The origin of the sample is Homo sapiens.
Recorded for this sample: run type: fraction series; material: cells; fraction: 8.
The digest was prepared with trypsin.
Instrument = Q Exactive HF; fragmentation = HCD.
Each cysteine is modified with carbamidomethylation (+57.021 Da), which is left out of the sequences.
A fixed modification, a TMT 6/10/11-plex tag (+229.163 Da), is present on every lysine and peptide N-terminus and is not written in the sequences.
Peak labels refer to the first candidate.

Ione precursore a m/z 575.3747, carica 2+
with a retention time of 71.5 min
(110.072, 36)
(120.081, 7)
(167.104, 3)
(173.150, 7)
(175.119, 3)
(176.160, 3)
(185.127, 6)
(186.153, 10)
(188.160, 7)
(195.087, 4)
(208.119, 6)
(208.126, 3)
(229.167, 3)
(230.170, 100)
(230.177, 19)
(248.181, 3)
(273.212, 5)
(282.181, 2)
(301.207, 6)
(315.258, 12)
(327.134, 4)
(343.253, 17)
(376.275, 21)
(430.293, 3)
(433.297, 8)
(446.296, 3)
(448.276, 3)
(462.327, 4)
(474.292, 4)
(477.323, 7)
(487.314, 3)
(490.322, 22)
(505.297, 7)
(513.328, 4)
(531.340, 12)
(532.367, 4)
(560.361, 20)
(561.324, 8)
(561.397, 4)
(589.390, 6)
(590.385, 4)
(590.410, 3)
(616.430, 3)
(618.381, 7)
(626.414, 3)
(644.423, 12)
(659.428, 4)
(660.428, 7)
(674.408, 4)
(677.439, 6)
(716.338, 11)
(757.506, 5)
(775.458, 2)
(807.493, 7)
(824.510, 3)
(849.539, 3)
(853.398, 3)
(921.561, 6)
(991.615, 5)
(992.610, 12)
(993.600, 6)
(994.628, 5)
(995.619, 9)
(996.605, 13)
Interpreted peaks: 376.275 is y1 +K; 433.297 is y2 +G; 532.367 is y3 +V; 849.539 is y6 +FGL; 301.207 is b1 +A; 448.276 is b2 +F; 505.297 is b3 +G; 618.381 is b4 +L; 273.212 is a1; 590.385 is a4; 120.081 is imm(F); 230.170 is tag ion
Assignment: AFGLVGK, probability 90%
Calculated monoisotopic mass: 1148.7323 Da
Intensity explained: 32%
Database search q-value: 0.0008
Precursor neutral mass: 1148.735 Da
Stretches of unproven order: none